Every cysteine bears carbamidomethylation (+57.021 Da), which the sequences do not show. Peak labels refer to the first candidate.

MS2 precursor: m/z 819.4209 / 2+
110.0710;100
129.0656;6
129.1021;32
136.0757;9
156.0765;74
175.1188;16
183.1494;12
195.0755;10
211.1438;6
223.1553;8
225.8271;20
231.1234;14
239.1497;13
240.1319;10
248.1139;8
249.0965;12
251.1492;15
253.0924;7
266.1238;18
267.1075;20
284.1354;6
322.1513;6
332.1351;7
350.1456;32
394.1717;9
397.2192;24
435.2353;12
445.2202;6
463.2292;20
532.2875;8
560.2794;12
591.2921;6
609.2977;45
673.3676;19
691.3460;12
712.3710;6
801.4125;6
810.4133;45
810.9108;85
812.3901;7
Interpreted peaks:
ion	m/z
y1 +H	156.0765
y2 +Q	284.1354
y3 +L	397.2192
y11++	691.3460
y2-H2O	266.1238
y2-NH3	267.1075
b2-H2O	239.1497
b2-NH3	240.1319
prec-H2O++	810.4133
prec-NH3++	810.9108
immonium H	110.0710
immonium Y	136.0757
Sequence: QKHQEYLNSILQH
Match probability: 0.80
Competing matches: none of these (0.20)
Neutral mass: 1636.827 Da

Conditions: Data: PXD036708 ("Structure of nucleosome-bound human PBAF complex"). The sample derives from Homo sapiens. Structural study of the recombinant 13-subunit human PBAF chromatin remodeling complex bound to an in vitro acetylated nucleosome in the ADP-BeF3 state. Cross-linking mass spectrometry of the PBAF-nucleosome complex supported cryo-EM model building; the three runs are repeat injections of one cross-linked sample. Conditions of this sample: strain: Expi293F; material: purified recombinant PBAF complex bound to acetylated nucleosome; treatment: DSS cross-linking with ADP-BeF3. Proteins were subjected to digestion with trypsin. The mass spectrometer used was Q Exactive, with HCD as the fragmentation method.